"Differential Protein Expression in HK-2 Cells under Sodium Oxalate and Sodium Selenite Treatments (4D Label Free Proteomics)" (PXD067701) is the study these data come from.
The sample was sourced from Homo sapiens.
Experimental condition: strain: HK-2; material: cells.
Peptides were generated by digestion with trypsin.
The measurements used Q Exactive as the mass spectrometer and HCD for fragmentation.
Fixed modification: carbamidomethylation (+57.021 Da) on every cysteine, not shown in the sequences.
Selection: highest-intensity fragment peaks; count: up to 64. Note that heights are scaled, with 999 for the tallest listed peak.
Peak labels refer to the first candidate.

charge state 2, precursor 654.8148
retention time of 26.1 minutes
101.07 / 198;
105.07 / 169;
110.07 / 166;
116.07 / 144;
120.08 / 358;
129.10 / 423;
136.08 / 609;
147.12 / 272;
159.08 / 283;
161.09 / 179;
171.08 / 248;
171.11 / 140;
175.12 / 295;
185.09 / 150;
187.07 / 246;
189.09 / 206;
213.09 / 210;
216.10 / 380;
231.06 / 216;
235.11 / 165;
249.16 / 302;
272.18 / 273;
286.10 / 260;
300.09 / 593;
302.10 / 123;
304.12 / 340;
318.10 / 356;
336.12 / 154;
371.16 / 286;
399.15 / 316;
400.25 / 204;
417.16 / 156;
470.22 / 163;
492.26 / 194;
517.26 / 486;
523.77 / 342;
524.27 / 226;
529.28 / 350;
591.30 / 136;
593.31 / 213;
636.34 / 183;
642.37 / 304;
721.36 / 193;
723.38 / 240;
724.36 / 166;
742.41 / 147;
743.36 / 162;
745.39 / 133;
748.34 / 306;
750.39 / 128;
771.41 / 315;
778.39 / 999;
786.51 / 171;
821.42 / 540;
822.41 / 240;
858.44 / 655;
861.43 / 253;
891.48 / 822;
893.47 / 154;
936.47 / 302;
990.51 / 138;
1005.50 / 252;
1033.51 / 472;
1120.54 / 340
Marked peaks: 175.12 [y1] | 272.18 [y2] | 529.28 [y4] | 642.37 [y5] | 771.41 [y6] | 858.44 [y7] | 1120.54 [y9] | 189.09 [b2] | 304.12 [b3] | 171.08 [b2-H2O] | 161.09 [a2] | 101.07 [immonium Q] | 120.08 [immonium F]
Suggested sequence: STDFSELEQPR
Probability: 99%
Formula: C55H85N15O22; Mass error: +12.0 ppm; Residues whose order the peaks leave open: S1-T2, E8-Q9